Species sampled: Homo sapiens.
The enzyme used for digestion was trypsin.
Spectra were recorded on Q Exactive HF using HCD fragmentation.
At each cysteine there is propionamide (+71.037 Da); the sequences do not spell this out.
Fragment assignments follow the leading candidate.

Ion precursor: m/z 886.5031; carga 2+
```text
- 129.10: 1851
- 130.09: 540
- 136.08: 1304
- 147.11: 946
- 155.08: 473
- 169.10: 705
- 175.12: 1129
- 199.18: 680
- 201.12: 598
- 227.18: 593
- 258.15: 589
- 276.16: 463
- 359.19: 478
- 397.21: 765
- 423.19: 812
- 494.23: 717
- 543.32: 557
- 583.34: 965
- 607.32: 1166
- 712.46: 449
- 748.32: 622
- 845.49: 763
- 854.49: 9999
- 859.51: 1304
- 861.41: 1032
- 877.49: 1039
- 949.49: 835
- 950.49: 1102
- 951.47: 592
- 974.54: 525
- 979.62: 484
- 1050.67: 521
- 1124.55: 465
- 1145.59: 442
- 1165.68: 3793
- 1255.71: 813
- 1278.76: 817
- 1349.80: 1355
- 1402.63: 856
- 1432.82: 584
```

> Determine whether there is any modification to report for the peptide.
Yes, the following: oxidation on M14.

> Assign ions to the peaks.
147.11,y1
276.16,y2
423.19,y3
494.23,y4
607.32,y5
712.46,b6
979.62,b9
1050.67,b10
1165.68,b11
583.34,b11^2
1278.76,b12
1349.80,b13
129.10,y1-H2O
130.09,y1-NH3
258.15,y2-H2O
359.19,y3-CH4SO
543.32,y5-CH4SO
854.49,parent-CH4SO^2
877.49,parent-H2O^2
397.21,int. PIAD

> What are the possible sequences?
RPVVLFGPIADIAM[Oxidation]EK
Conf.: 0.90

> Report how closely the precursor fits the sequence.
The error is +12.1 ppm, given a calculated m/z of 886.4924.

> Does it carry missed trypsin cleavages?
Zero.